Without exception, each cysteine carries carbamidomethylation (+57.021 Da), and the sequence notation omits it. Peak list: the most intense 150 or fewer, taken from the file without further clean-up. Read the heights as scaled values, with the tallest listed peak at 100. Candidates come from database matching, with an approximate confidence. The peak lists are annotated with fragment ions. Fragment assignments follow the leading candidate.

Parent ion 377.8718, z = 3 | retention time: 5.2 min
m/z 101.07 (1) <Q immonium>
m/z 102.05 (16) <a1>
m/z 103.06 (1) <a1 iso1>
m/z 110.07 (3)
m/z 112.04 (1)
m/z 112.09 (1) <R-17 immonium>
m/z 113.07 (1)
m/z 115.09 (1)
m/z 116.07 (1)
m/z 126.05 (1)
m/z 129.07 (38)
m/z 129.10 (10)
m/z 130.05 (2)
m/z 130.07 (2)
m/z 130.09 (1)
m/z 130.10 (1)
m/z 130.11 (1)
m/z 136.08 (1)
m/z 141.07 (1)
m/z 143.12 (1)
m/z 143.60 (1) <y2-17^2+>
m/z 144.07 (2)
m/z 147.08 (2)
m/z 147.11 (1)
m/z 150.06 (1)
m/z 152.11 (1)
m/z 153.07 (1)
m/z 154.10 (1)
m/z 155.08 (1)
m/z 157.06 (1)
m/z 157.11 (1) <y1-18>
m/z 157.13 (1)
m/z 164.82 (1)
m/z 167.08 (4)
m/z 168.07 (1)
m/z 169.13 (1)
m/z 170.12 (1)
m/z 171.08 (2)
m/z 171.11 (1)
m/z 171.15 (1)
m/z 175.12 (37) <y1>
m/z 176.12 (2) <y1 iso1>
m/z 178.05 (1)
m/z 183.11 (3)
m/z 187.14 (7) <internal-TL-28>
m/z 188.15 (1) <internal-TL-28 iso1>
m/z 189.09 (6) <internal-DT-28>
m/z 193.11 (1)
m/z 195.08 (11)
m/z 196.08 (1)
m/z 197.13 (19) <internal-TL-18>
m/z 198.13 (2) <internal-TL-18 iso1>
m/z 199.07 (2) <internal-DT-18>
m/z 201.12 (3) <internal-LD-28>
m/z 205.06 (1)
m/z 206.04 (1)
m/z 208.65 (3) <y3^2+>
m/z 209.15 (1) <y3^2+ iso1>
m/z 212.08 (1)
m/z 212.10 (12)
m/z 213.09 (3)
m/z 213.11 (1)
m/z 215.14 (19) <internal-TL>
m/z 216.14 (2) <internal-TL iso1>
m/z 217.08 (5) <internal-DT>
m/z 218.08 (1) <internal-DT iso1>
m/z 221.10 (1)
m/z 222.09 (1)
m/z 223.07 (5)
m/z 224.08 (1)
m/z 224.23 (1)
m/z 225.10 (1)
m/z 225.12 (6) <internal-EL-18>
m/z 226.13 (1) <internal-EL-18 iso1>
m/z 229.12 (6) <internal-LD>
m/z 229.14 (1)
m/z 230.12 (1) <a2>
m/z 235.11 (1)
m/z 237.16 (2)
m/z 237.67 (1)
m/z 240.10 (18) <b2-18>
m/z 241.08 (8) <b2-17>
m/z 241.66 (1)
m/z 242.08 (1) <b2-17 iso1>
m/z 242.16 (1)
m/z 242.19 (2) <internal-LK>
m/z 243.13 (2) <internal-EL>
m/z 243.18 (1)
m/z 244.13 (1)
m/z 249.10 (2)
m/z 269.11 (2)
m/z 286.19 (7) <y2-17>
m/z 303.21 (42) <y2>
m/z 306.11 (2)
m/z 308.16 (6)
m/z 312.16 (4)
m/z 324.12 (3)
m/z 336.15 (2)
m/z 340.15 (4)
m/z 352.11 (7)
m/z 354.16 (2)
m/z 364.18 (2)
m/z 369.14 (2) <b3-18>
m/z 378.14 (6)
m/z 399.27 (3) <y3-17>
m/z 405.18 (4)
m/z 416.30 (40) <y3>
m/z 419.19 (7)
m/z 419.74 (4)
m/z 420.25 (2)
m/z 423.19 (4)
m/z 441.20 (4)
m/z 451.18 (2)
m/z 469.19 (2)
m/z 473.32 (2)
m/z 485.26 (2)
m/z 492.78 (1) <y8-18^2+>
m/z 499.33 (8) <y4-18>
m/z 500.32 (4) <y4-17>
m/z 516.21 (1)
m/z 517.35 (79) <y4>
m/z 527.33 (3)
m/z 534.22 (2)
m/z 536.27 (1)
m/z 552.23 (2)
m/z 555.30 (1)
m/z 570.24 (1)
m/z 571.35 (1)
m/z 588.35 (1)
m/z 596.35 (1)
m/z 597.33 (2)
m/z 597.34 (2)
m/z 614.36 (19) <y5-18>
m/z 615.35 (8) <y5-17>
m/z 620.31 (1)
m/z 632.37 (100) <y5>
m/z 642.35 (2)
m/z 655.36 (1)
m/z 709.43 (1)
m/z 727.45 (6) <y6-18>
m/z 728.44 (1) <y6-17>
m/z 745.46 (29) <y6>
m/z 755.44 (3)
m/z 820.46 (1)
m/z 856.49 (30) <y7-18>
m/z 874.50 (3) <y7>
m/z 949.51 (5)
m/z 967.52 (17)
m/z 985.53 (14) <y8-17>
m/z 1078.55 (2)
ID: EQELDTLKR (prob. 99%)
PTMs: none; Chemical formula: C47H82N14O18; Calculated monoisotopic mass: 1130.5932 Da; Intensity explained: 69%

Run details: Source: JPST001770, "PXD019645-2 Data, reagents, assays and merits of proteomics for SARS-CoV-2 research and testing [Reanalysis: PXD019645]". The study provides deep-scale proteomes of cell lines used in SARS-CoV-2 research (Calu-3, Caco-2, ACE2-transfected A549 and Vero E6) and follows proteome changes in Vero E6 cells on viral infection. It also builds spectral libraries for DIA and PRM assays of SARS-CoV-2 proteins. Protein digestion was performed with trypsin. The instrument in this experiment was Orbitrap Fusion Lumos.